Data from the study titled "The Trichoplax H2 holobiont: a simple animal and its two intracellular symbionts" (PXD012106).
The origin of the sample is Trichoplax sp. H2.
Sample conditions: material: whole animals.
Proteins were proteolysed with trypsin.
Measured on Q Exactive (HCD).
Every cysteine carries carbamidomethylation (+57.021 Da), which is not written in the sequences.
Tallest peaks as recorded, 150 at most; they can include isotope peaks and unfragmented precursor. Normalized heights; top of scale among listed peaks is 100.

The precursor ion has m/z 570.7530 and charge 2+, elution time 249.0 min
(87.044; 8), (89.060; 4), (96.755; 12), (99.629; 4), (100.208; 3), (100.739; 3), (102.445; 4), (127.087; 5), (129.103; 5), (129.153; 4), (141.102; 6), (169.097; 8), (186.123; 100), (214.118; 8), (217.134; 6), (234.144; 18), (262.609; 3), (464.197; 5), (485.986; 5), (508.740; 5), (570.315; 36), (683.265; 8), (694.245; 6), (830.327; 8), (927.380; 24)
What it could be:
1. NVPFCSSDSK (strong)
Modifications: only the fixed ones | Theoretical neutral mass: 1139.4917 Da | Precursor mass error: -0.2 ppm | Intensity explained: 61% | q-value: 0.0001 | Precursor neutral mass: 1139.491 Da | Stretches of unproven order: N1-V2, C5-D8, S9-K10
Assigned peaks: 129.103 y1-H2O | 186.123 a2 | 214.118 b2 | 234.144 y2 | 464.197 y8^2+ | 683.265 y6 | 694.245 int PFCSSD | 830.327 y7 | 927.380 y8